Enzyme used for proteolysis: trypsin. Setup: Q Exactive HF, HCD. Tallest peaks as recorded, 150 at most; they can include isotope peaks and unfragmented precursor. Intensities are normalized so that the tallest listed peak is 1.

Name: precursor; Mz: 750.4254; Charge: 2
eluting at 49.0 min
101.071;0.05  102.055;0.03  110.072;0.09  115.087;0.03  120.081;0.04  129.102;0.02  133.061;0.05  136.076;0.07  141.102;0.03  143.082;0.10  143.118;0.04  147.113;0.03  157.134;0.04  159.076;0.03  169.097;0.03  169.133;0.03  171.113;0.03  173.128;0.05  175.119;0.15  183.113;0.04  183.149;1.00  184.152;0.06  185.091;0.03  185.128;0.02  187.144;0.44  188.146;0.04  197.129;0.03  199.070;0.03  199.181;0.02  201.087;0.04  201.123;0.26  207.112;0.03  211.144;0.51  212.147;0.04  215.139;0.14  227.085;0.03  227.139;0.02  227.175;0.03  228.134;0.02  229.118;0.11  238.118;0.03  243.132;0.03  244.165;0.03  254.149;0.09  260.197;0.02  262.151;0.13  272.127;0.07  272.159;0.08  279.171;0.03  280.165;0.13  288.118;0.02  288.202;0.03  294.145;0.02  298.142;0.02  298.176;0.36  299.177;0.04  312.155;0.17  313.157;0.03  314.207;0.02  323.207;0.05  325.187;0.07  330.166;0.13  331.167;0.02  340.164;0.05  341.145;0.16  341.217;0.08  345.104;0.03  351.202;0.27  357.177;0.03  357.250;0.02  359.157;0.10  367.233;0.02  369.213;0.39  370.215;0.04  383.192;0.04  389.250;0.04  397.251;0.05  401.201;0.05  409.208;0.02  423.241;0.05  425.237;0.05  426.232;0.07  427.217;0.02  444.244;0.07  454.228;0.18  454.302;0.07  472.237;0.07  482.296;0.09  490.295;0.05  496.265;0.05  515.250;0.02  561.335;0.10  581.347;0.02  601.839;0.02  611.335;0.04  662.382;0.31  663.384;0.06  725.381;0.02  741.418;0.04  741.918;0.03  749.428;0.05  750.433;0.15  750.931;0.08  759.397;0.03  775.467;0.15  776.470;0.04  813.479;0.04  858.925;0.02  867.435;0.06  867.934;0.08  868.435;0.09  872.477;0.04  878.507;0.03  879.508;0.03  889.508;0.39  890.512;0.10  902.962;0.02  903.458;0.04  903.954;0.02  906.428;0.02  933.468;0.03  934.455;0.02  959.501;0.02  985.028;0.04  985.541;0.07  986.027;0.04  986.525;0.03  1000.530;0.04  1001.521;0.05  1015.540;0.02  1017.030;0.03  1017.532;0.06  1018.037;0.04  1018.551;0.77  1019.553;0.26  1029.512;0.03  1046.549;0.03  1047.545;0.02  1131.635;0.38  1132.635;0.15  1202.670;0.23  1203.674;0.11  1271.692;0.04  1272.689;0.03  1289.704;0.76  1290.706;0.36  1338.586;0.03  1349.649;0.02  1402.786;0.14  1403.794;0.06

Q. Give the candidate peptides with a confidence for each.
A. PLSAIENLTATTLR
Estimated confidence: 99%

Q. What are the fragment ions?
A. y1 at 175.119; y2 at 288.202; y3 at 389.250; y4 at 490.295; y5 at 561.335; y6 at 662.382; y7 at 775.467; y8 at 889.508; y9 at 1018.551; y10 at 1131.635; y11 at 1202.670; y11++ at 601.839; y12 at 1289.704; y13 at 1402.786; b2 at 211.144; b3 at 298.176; b4 at 369.213; b5 at 482.296; b6 at 611.335; b7 at 725.381; y8-NH3 at 872.477; y9-NH3 at 1001.521; y12-H2O at 1271.692; b3-H2O at 280.165; b4-H2O at 351.202; a2 at 183.149; a4 at 341.217; a5 at 454.302; p-H2O++ at 741.418; internal AI-CO at 157.134; internal SA at 159.076; internal LS-CO at 173.128; internal LS-H2O at 183.113; internal AI at 185.128; internal LT-CO at 187.144; internal LT-H2O at 197.129; internal LS at 201.123; internal LT at 215.139; internal NL at 228.134; internal IE at 243.132; internal LSA-H2O at 254.149; internal LSA at 272.159; internal IEN at 357.177; internal SAIE at 401.201; imm. E at 102.055; a2 M+1 at 184.152; internal LT-CO M+1 at 188.146; b2 M+1 at 212.147; b3 M+1 at 299.177; b4 M+1 at 370.215; y6 M+1 at 663.384; p-H2O++ M+1 at 741.918; y7 M+1 at 776.470; y8 M+1 at 890.512; y9 M+1 at 1019.553; y10 M+1 at 1132.635; y11 M+1 at 1203.674; y12-H2O M+1 at 1272.689; y12 M+1 at 1290.706; y13 M+1 at 1403.794

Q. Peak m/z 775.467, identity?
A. The ion y7 gives the peak at m/z 775.467; it corresponds to the last 7 residues (LTATTLR), charge 1+.

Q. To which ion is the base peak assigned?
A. Peak m/z 183.149 -> a2: the first 2 residues (PL), charge 1+, minus CO.

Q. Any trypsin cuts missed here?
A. Missed sites: 0.